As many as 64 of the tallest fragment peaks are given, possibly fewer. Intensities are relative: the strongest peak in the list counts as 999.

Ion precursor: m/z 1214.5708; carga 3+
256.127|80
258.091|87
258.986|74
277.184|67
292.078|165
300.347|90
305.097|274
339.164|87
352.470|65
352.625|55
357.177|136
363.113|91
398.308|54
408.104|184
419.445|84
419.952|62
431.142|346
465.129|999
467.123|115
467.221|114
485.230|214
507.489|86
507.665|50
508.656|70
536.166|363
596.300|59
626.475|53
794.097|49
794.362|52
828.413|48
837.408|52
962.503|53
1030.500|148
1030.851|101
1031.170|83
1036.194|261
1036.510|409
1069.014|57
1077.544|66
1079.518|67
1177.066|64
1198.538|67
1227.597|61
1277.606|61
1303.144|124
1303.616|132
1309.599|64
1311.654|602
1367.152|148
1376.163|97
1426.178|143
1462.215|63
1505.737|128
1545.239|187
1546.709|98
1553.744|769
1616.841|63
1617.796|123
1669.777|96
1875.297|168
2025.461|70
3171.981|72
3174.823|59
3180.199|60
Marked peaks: internal APS at 256.127 | internal MCG at 292.078 | b2 at 305.097 | internal PSAT at 357.177 | internal MCGA at 363.113 | b3 at 408.104 | b4 at 465.129 | internal PSATQ at 485.230 | b5 at 536.166 | y14-H2O++ at 828.413 | y16++ at 962.503 | y21++ at 1227.597 | y23-NH3++ at 1303.144 | y23++ at 1311.654 | y24-NH3++ at 1367.152 | y28-NH3++ at 1545.239 | y28++ at 1553.744 | y30++ at 1617.796
Top hit: (+42.01)-MMCGAPSATQPATAETQHIADQVRSQLEEKENK - low, 60%; or another sequence or form - low, 40%
Precursor neutral mass: 3640.691 Da

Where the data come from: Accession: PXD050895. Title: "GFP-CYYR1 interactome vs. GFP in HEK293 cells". This one is from Homo sapiens. The digesting enzyme was trypsin. The instrument was Q Exactive HF-X, and the fragmentation method was HCD.